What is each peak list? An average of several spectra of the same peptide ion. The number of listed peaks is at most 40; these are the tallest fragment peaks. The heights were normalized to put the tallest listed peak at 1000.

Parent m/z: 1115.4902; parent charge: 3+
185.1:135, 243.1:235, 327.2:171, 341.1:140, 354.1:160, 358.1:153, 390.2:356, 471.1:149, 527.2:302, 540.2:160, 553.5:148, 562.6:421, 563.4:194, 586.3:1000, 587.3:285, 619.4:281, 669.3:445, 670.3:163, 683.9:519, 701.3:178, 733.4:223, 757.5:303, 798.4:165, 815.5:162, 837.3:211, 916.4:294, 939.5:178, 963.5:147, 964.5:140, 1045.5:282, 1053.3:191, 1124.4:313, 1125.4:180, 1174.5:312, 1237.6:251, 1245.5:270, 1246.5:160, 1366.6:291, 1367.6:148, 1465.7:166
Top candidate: SEHADEPATDALEVLN(+0.98)QDYAEETNDPVNEK - possible, 55%; SEHADEPATDALEVLNQ(+0.98)DYAEETNDPVNEK - possible, 40%
Too few site-determining ions to place the modification firmly.
Labelled peaks under the best match:
mz,ion
390.2,y3
586.3,y5
701.3,y6
815.5,y7
916.4,y8
1045.5,y9
1174.5,y10
1245.5,y11
354.1,b3
540.2,b5
669.3,b6
837.3,b8
1053.3,b10
527.2,b10^2
1124.4,b11
562.6,b11^2
1237.6,b12
619.4,b12^2
1366.6,b13
683.9,b13^2
1465.7,b14
733.4,b14^2
471.1,y4-18
798.4,y7-17
587.3,y5 iso1
670.3,b6 iso1
1125.4,b11 iso1
1246.5,y11 iso1
1367.6,b13 iso1

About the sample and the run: The sample was prepared from Zea mays. How were the ions fragmented? By HCD. Fragment m/z values are accurate only to about 0.5.